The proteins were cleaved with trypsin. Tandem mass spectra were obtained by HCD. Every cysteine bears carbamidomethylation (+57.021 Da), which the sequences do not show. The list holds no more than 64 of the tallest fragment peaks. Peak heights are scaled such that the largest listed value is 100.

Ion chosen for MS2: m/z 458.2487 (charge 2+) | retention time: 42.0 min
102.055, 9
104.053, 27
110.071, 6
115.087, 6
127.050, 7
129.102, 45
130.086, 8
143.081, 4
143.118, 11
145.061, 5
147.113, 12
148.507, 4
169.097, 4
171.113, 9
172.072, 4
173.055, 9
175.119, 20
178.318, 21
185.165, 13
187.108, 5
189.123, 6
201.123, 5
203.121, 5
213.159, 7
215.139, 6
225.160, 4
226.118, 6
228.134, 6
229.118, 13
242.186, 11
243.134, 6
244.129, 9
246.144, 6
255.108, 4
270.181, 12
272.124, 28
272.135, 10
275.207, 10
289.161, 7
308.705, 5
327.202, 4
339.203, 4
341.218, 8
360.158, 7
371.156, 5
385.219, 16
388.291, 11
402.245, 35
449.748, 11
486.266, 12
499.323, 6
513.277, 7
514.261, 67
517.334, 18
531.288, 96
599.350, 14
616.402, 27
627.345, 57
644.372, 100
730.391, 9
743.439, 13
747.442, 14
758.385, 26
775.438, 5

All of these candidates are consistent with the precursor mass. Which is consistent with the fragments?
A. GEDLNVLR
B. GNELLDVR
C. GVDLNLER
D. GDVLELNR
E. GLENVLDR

Answer: D
Matched b and y ions by option: 1 for A, 2 for B, 4 for C, 8 for D and 2 for E.

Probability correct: 99%
Ion assignments: 102.055 (immonium E), 145.061 (a2), 173.055 (b2), 175.119 (y1), 185.165 (internal VL-CO), 213.159 (internal VL), 215.139 (internal LE-CO), 228.134 (internal LN), 243.134 (internal LE), 244.129 (a3), 272.124 (b3), 272.135 (y2-NH3), 289.161 (y2), 385.219 (y3-NH3), 402.245 (y3), 513.277 (y4-H2O), 514.261 (y4-NH3), 531.288 (y4), 644.372 (y5), 743.439 (y6)